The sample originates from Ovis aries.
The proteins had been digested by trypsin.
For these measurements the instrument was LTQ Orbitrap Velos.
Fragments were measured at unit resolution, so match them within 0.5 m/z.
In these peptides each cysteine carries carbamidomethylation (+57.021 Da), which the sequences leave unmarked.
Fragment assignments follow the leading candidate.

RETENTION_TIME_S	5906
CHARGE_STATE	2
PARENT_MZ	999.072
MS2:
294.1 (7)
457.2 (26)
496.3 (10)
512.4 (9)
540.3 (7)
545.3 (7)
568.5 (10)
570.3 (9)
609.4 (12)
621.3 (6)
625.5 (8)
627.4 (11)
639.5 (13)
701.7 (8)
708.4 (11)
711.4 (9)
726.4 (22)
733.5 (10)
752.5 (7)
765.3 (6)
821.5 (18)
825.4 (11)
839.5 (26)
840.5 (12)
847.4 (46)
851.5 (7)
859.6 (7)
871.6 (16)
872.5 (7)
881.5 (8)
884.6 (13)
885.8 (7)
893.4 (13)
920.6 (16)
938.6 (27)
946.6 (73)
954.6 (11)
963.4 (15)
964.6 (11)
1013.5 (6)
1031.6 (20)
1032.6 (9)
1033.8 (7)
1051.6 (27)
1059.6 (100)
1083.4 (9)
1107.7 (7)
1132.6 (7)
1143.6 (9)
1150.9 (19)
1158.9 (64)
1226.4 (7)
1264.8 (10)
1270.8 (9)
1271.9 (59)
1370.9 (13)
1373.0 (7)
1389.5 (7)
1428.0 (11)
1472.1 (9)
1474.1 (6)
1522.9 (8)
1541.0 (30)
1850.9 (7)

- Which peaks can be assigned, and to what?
  294.1 [y2], 457.2 [y3], 570.3 [y4], 609.4 [b6-18], 627.4 [b6], 708.4 [b7-18], 726.4 [b7], 733.5 [y5], 821.5 [b8-18], 839.5 [b8], 840.5 [b8 isotope], 847.4 [y6], 893.4 [y15^2+], 920.6 [b9-18], 938.6 [b9], 946.6 [y7], 1051.6 [b10], 1059.6 [y8], 1150.9 [b11], 1158.9 [y9], 1264.8 [b12], 1271.9 [y10], 1370.9 [y11], 1428.0 [b13], 1472.1 [y12], 1522.9 [b14-18], 1541.0 [b14], 1850.9 [b16]

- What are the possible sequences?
  VLSPETVLVLVNYIYFK
How sure: 0.99
Runners-up: none close

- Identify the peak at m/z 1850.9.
  Ion: b16. m/z: 1850.9. Corresponds to the first 16 residues (VLSPETVLVLVNYIYF), charge 1+.